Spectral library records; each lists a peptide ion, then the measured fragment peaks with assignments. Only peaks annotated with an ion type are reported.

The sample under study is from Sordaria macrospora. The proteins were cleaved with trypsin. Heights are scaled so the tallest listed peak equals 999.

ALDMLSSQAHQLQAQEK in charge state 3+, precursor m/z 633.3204
```
147.112 = 84 "y1"
157.133 = 999 "a2"
185.128 = 393 "b2"
219.079 = 145 "internal DM-CO"
229.118 = 84 "internal LD"
247.074 = 223 "internal DM"
258.144 = 90 "y2-H2O"
276.154 = 107 "y2"
300.155 = 539 "b3"
360.159 = 116 "internal LDM"
387.189 = 67 "y3-NH3"
404.214 = 54 "y3"
431.196 = 64 "b4"
475.251 = 198 "y4"
491.257 = 64 "y8 2+"
603.306 = 117 "y5"
716.392 = 206 "y6"
734.380 = 303 "y13 2+"
799.902 = 118 "y14 2+"
827.417 = 87 "y7-NH3"
844.450 = 164 "y7"
848.408 = 60 "y15-H2O 2+"
857.414 = 394 "y15 2+"
981.510 = 426 "y8"
1052.550 = 204 "y9"
1267.633 = 94 "y11"
1354.671 = 912 "y12"
```
Est. probability: 0.99

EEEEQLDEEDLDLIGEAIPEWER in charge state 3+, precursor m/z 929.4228
```
201.123 = 26 "internal LD-CO"
229.118 = 27 "internal LD"
241.081 = 53 "b2-H2O"
258.108 = 55 "internal EQ"
259.091 = 48 "b2"
344.144 = 36 "internal DLD"
370.124 = 36 "b3-H2O"
371.192 = 27 "internal EQL"
388.135 = 27 "b3"
473.186 = 25 "internal EDLD"
490.240 = 73 "y3"
499.166 = 39 "b4-H2O"
517.179 = 26 "b4"
627.223 = 46 "b5-H2O"
645.235 = 63 "b5"
699.306 = 42 "y5-NH3"
716.336 = 999 "y5"
740.309 = 80 "b6-H2O"
758.319 = 124 "b6"
829.419 = 177 "y6"
855.338 = 29 "b7-H2O"
873.347 = 50 "b7"
900.456 = 240 "y7"
984.380 = 25 "b8-H2O"
1002.387 = 66 "b8"
1029.497 = 143 "y8"
1086.521 = 824 "y9"
1131.439 = 36 "b9"
1199.605 = 135 "y10"
1246.457 = 102 "b10"
1312.676 = 28 "y11"
1474.568 = 259 "b12"
1570.622 = 26 "b13-NH3"
1587.650 = 70 "b13"
```
Est. probability: 0.99

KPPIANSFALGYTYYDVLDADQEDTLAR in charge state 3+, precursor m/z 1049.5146
```
237.121 = 63 "internal YT-CO"
246.155 = 70 "y2"
265.118 = 84 "internal YT"
359.240 = 40 "y3"
442.162 = 89 "internal YYD"
460.287 = 151 "y4"
543.207 = 55 "internal TYYD"
575.312 = 93 "y5"
704.360 = 97 "y6"
753.387 = 27 "b14-H2O 2+"
815.392 = 37 "y7-NH3"
832.416 = 214 "y7"
855.468 = 41 "b8"
926.500 = 183 "b9"
947.442 = 373 "y8"
1018.481 = 499 "y9"
1039.589 = 272 "b10"
1096.601 = 129 "b11"
1115.487 = 44 "y10-H2O"
1133.498 = 999 "y10"
1246.596 = 473 "y11"
1259.667 = 157 "b12"
1327.662 = 39 "y12-H2O"
1342.691 = 65 "b13-H2O"
1345.648 = 137 "y12"
1360.700 = 146 "b13"
1460.681 = 264 "y13"
1523.768 = 85 "b14"
1623.724 = 185 "y14"
```
Est. probability: 0.99

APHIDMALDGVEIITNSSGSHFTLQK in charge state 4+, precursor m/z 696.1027
```
215.139 = 230 "internal IT"
229.118 = 74 "internal ID"
243.133 = 157 "internal EI"
258.144 = 72 "y2-NH3"
275.170 = 63 "y2"
286.139 = 73 "internal LDG"
388.259 = 64 "y3"
489.304 = 99 "y4"
636.375 = 76 "y5"
665.305 = 166 "b6"
736.347 = 453 "b7"
773.433 = 76 "y6"
849.426 = 162 "b8"
917.482 = 187 "y8"
964.454 = 125 "b9"
1004.513 = 253 "y9"
1021.476 = 750 "b10"
1091.544 = 381 "y10"
1120.544 = 173 "b11"
1205.594 = 340 "y11"
1249.587 = 276 "b12"
1289.616 = 185 "y12-NH3"
1306.638 = 999 "y12"
1402.704 = 95 "y13-NH3"
1532.803 = 202 "y14"
1644.818 = 128 "y15-NH3"
1661.847 = 259 "y15"
```
Est. probability: 0.99

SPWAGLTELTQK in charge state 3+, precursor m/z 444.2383
```
102.055 = 493 "imm(E)"
129.102 = 305 "y1-H2O"
130.086 = 138 "y1-NH3"
147.112 = 323 "y1"
157.097 = 367 "a2"
159.092 = 421 "imm(W)"
185.092 = 240 "b2"
203.102 = 187 "internal TE-CO"
230.111 = 301 "internal TQ"
231.097 = 248 "internal TE"
256.144 = 203 "internal PW-CO"
257.162 = 191 "y2-H2O"
258.146 = 372 "y2-NH3"
275.172 = 223 "y2"
284.139 = 288 "internal PW"
355.178 = 250 "internal PWA"
371.170 = 183 "b3"
376.218 = 916 "y3"
442.209 = 144 "b4"
471.295 = 241 "y4-H2O"
481.220 = 201 "b5-H2O"
489.303 = 999 "y4"
499.229 = 650 "b5"
525.281 = 122 "internal PWAGL"
584.320 = 356 "a6"
594.305 = 221 "b6-H2O"
600.335 = 335 "y5-H2O"
612.313 = 350 "b6"
618.345 = 662 "y5"
695.351 = 219 "b7-H2O"
719.391 = 268 "y6"
871.488 = 160 "y8-H2O"
942.517 = 131 "y9-H2O"
```
Est. probability: 0.99

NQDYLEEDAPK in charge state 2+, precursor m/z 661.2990
```
129.102 = 101 "y1-H2O"
136.076 = 166 "imm(Y)"
147.113 = 106 "y1"
226.081 = 528 "b2-NH3"
226.155 = 131 "y2-H2O"
243.108 = 422 "b2"
244.092 = 84 "internal QD"
244.165 = 582 "y2"
315.202 = 340 "y3"
341.109 = 149 "b3-NH3"
356.111 = 46 "internal EED-H2O"
358.135 = 309 "b3"
374.119 = 62 "internal EED"
430.231 = 177 "y4"
559.273 = 316 "y5"
595.272 = 107 "y10-H2O 2+"
670.302 = 125 "y6-H2O"
688.313 = 663 "y6"
801.394 = 602 "y7"
964.463 = 600 "y8"
1079.489 = 999 "y9"
```
Est. probability: 0.99